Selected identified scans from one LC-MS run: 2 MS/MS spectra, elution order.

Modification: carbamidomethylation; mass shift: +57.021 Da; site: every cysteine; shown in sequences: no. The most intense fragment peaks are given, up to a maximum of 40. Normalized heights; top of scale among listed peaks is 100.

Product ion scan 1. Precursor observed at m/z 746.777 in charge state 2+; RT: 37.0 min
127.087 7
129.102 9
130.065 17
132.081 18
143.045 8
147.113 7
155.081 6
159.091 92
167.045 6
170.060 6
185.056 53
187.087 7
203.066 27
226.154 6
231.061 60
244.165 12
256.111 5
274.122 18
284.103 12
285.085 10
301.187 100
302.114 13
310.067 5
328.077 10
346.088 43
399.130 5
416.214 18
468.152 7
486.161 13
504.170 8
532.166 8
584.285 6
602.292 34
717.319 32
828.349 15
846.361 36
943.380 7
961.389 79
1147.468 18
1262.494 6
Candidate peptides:
- DDDWDEDWDGPK (confident, 99%)
Precursor neutral mass: 1491.539 Da
Annotated peaks: 147.113 is y1, 244.165 is y2, 301.187 is y3, 416.214 is y4, 602.292 is y5, 717.319 is y6, 846.361 is y7, 961.389 is y8, 1147.468 is y9, 1262.494 is y10, 231.061 is b2, 346.088 is b3, 532.166 is b4, 129.102 is y1-H2O, 226.154 is y2-H2O, 584.285 is y5-H2O, 828.349 is y7-H2O, 943.380 is y8-H2O, 328.077 is b3-H2O, 203.066 is a2, 504.170 is a4, 127.087 is internal-GP-CO, 155.081 is internal-GP, 302.114 is internal-DW, 159.091 is imm(W)

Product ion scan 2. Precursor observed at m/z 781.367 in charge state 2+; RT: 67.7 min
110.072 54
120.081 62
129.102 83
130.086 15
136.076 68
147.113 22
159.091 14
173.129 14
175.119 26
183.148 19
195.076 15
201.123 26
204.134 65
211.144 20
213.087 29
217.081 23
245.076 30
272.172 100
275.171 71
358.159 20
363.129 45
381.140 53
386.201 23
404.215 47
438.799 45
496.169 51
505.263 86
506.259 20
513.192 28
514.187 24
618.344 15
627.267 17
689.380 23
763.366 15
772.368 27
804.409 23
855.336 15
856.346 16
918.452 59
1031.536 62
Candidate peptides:
- QGETDLNDAITEAGK (confident, 99%)
Precursor neutral mass: 1560.719 Da
Annotated peaks: 147.113 is y1, 204.134 is y2, 275.171 is y3, 404.215 is y4, 505.263 is y5, 618.344 is y6, 689.380 is y7, 804.409 is y8, 918.452 is y9, 1031.536 is y10, 129.102 is y1-H2O, 130.086 is y1-NH3, 386.201 is y4-H2O, 513.192 is b5-H2O, 627.267 is b6-NH3, 772.368 is parent-H2O++, 217.081 is internal-TD

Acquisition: The sample under study is from Homo sapiens. Fragmentation | HCD.